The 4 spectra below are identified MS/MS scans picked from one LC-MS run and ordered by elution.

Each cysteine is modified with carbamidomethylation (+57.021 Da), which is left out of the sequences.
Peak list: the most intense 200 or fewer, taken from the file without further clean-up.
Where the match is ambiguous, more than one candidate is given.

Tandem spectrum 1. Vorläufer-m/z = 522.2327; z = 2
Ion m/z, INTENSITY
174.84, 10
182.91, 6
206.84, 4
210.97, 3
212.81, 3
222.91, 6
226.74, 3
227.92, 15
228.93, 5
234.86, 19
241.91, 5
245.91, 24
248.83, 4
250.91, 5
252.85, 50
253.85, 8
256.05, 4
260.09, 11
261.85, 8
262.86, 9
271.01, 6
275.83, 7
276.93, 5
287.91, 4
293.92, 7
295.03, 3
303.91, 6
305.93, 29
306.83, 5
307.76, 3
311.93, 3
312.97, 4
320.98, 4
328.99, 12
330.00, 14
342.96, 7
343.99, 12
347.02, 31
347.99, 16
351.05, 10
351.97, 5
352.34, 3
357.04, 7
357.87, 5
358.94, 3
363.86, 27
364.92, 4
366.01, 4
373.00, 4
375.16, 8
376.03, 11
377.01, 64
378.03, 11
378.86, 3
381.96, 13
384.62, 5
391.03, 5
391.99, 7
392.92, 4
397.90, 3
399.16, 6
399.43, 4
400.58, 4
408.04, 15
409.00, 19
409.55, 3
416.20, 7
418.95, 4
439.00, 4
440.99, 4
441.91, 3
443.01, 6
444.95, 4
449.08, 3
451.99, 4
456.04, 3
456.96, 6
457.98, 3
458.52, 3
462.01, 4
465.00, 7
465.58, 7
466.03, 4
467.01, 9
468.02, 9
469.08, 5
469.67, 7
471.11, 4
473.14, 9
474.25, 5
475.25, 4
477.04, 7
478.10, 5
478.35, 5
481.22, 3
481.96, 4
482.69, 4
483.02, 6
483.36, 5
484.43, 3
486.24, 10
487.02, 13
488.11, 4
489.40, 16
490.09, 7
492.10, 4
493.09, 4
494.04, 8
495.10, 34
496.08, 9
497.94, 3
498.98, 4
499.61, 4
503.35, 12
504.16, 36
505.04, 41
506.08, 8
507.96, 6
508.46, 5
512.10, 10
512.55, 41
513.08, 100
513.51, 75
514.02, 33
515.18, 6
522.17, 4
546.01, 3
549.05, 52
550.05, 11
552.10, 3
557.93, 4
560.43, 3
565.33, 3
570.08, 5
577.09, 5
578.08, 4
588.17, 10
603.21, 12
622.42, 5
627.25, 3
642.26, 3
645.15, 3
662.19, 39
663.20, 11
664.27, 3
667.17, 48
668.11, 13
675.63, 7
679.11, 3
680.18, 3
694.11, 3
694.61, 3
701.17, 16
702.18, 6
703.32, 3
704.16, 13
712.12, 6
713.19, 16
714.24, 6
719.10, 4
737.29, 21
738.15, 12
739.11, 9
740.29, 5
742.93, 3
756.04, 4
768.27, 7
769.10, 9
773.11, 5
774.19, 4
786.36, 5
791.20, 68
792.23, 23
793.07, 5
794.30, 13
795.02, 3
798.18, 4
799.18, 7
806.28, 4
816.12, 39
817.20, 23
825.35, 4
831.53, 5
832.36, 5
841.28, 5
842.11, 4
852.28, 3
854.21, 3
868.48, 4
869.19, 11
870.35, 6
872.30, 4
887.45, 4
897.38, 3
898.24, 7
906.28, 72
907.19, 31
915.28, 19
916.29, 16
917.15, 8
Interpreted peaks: 174.84 y1 | 245.91 y2 | 377.01 y3 | 492.10 y4 | 549.05 y5 | 662.19 y6 | 791.20 y7 | 906.28 y8 | 252.85 b2 | 381.96 b3 | 495.10 b4 | 552.10 b5 | 667.17 b6 | 798.18 b7 | 869.19 b8 | 234.86 b2-H2O | 477.04 b4-H2O | 513.08 prec-H2O(2+) | 378.03 y3 isotope | 496.08 b4 isotope | 550.05 y5 isotope | 663.20 y6 isotope | 668.11 b6 isotope | 792.23 y7 isotope | 870.35 b8 isotope | 907.19 y8 isotope
Likeliest peptide: HDEIGDMAR
Assignment confidence: 0.99
Precursor mass error: +0.6 ppm
Explained intensity: 35%
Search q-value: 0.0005

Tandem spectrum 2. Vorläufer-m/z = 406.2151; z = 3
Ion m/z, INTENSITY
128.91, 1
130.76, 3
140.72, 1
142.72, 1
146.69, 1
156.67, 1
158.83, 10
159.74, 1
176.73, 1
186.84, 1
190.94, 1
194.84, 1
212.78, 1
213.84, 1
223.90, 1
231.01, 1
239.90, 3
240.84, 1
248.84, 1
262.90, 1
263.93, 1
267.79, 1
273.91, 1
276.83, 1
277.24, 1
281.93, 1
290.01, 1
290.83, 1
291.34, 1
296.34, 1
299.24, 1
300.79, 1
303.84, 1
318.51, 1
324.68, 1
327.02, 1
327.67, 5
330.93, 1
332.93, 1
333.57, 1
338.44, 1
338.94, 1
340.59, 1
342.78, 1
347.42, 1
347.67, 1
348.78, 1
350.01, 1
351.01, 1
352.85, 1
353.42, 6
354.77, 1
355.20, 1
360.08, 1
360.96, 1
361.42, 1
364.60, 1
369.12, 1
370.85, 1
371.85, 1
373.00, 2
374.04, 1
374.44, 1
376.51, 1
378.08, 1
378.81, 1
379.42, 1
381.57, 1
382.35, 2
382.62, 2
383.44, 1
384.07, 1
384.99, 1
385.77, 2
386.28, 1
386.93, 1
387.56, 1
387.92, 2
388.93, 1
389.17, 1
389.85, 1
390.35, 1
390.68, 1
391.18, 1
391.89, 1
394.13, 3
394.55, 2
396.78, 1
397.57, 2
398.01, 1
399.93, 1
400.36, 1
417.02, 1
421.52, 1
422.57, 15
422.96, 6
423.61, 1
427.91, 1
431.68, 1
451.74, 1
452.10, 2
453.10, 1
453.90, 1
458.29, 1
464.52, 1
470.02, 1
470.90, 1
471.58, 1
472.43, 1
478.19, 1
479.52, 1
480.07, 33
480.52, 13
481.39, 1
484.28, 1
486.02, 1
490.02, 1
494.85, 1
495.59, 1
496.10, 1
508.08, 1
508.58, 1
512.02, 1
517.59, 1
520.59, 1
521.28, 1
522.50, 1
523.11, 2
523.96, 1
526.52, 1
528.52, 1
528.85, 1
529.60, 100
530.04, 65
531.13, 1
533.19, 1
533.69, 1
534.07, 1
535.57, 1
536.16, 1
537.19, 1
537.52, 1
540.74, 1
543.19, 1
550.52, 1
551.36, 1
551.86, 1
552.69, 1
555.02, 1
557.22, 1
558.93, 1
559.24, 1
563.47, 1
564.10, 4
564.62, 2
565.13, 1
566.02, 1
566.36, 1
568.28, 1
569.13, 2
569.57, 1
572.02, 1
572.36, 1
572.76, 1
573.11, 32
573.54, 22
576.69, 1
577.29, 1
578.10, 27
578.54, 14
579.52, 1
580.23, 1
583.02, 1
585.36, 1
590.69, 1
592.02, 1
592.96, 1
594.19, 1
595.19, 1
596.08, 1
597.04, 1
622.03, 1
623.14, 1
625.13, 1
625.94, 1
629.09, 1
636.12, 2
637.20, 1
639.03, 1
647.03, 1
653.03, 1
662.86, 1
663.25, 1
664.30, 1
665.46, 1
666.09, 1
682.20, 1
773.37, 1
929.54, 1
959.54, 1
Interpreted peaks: 422.57 y8(2+) | 480.07 y9(2+) | 529.60 y10(2+) | 353.42 y10(3+) | 573.11 y11(2+) | 382.62 y11(3+) | 158.83 b2 | 373.00 b4 | 239.90 b3-H2O | 130.76 a2
Likeliest peptide: ASVDAHLAGTFK
Assignment confidence: 0.99
Precursor mass error: -1.1 ppm
Explained intensity: 44%
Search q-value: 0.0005

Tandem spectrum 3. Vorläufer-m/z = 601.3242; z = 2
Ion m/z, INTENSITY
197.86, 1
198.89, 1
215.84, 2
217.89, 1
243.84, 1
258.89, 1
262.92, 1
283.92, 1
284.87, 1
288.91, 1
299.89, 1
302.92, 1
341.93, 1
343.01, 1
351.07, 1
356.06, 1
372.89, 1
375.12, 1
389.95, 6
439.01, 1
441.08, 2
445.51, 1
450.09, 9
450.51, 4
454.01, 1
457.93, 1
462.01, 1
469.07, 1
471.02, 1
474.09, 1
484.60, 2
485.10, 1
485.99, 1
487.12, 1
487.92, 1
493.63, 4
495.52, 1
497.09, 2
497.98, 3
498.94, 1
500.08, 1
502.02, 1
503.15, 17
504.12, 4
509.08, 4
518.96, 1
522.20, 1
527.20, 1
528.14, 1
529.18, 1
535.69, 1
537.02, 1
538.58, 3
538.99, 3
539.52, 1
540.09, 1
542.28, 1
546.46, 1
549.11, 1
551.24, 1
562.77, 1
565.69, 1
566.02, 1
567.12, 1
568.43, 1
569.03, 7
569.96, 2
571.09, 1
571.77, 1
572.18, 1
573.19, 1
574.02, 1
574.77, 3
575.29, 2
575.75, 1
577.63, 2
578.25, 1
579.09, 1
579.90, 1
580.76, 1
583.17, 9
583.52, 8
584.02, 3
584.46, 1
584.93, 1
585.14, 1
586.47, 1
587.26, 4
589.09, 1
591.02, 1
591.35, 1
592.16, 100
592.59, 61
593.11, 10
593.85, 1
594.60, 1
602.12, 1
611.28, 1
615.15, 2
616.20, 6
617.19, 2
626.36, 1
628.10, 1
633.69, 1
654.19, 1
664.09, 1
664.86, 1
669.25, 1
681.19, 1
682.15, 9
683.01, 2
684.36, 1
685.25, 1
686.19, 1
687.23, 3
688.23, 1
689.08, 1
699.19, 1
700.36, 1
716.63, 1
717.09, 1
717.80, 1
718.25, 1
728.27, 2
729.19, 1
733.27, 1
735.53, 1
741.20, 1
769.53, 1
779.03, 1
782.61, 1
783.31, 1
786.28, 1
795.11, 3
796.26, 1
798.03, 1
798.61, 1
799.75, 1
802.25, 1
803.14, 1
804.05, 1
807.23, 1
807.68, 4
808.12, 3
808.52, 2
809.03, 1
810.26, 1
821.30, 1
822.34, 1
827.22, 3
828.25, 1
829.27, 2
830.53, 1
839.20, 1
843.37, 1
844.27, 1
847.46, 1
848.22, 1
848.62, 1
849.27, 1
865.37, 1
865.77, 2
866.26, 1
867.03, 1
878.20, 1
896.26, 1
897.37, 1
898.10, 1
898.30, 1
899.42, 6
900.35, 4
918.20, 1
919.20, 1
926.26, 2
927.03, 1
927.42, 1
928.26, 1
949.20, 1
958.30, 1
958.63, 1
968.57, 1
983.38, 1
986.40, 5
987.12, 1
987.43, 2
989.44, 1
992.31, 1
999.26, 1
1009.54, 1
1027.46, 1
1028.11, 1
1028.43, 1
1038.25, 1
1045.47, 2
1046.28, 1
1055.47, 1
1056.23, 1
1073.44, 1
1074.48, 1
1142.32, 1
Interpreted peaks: 389.95 y4 | 503.15 y5 | 616.20 y6 | 687.23 y7 | 899.42 y9 | 450.09 y9(2+) | 986.40 y10 | 493.63 y10(2+) | 484.60 y10-H2O(2+) | 497.98 b5-NH3 | 569.03 b6-NH3 | 682.15 b7-NH3 | 592.16 prec-H2O(2+) | 498.94 b5-NH3 isotope | 504.12 y5 isotope | 569.96 b6-NH3 isotope | 617.19 y6 isotope | 683.01 b7-NH3 isotope | 688.23 y7 isotope | 900.35 y9 isotope
Likeliest peptide: QSSPDAILTAAK
Assignment confidence: 0.99
Precursor mass error: -1.0 ppm
Explained intensity: 42%
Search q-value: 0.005

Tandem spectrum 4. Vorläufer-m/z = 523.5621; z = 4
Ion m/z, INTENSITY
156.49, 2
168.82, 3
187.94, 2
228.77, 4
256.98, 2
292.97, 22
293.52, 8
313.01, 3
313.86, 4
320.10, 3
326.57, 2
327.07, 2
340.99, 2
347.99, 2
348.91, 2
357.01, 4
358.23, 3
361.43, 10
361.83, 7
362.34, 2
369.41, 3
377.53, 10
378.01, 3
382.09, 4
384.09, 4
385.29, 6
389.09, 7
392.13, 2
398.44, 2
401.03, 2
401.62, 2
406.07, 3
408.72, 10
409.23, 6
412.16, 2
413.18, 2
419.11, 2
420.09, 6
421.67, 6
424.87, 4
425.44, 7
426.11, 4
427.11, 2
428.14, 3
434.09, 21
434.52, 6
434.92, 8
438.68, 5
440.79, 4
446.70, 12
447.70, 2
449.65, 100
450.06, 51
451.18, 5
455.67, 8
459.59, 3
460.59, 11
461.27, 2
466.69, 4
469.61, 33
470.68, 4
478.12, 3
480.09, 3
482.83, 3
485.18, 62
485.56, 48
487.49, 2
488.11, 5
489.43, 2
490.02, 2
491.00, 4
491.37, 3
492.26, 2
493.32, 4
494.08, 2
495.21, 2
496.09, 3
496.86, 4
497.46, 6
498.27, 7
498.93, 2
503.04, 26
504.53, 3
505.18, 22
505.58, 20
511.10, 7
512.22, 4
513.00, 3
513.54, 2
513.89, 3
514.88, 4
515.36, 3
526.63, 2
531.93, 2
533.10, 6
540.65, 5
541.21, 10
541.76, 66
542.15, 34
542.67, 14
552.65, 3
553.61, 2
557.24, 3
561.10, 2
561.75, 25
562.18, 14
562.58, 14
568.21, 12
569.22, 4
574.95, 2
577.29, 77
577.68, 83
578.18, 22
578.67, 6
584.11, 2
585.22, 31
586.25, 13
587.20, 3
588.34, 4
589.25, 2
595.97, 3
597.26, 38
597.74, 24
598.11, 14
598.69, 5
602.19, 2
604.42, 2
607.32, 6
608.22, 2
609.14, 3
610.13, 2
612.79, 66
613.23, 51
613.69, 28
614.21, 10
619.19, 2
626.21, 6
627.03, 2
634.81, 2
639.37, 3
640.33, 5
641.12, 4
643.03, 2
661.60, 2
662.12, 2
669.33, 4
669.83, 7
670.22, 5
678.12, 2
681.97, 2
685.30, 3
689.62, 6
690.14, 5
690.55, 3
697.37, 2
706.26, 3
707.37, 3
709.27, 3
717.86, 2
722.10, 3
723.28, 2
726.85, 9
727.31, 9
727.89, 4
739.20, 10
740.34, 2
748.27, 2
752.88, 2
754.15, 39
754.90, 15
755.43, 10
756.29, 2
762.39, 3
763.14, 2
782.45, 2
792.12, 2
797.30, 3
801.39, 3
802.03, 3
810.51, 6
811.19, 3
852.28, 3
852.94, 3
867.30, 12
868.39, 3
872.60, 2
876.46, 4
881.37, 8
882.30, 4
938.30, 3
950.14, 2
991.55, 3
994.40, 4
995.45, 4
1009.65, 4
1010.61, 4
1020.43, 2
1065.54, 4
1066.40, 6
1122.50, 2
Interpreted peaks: 389.09 y3 | 488.11 y4 | 585.22 y5 | 449.65 y8(2+) | 541.76 y10(2+) | 577.68 y11(2+) | 612.79 y12(2+) | 446.70 y13(3+) | 726.85 y14(2+) | 327.07 b3 | 377.53 b8(2+) | 867.30 b9 | 434.09 b9(2+) | 469.61 b10(2+) | 505.18 b11(2+) | 561.75 b12(2+) | 597.26 b13(2+) | 485.18 y14(3+) or y9(2+) | 754.15 b16(2+) or b8 | 586.25 y5 isotope | 868.39 b9 isotope
Likeliest peptide: KPTVAAADLAAIAGQKPVITR
Assignment confidence: 0.99
Precursor mass error: -0.9 ppm
Explained intensity: 38%
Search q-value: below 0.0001

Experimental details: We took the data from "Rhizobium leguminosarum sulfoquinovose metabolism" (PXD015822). Species sampled: Rhizobium cf. leguminosarum. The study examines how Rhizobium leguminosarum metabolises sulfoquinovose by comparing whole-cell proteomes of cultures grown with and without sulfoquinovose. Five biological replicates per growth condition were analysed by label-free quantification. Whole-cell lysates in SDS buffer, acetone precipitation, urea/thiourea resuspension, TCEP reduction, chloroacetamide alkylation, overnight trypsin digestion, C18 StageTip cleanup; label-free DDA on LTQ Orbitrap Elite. Conditions of this sample: material: whole cell lysate; treatment: sulfoquinovose. Proteolysis: trypsin. Measured on LTQ Orbitrap Elite (CID). The fragment scans are low resolution (about ±0.5 m/z).